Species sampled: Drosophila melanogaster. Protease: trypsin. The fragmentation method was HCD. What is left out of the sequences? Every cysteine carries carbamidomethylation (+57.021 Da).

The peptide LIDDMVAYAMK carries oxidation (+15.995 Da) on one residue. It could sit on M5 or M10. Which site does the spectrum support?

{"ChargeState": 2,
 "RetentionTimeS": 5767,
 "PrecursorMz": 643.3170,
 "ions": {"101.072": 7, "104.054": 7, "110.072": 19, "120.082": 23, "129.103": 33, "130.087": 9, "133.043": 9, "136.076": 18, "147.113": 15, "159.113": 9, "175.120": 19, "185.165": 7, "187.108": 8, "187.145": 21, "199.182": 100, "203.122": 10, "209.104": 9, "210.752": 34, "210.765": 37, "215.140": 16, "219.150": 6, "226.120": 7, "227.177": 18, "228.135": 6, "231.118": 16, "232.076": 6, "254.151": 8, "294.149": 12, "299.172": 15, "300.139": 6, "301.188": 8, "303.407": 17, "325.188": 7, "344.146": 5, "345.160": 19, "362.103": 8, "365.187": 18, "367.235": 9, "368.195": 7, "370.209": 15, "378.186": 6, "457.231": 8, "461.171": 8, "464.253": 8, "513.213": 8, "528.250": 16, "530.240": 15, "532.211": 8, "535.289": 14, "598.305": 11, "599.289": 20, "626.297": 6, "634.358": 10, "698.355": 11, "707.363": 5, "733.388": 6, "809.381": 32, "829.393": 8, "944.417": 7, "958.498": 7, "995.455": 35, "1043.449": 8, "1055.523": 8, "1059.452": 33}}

Answer: M10 (LIDDMVAYAM(ox)K). Modification at M10 explains y3 at 365.187, y4 at 528.250 and y5 at 599.289; modification at M5 does not.

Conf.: 0.99
Ion assignments:
m/z 104.054: imm. M
m/z 129.103: y1-H2O
m/z 130.087: y1-NH3
m/z 136.076: imm. Y
m/z 147.113: y1
m/z 199.182: a2
m/z 227.177: b2
m/z 294.149: y2
m/z 301.188: y3-CH4SO
m/z 344.146: IDD internal
m/z 362.103: DDM internal
m/z 365.187: y3
m/z 457.231: b4
m/z 461.171: DDMV internal
m/z 464.253: y4-CH4SO
m/z 528.250: y4
m/z 535.289: y5-CH4SO
m/z 599.289: y5
m/z 634.358: y6-CH4SO
m/z 698.355: y6
m/z 829.393: y7
m/z 944.417: y8
m/z 995.455: y9-CH4SO
m/z 1059.452: y9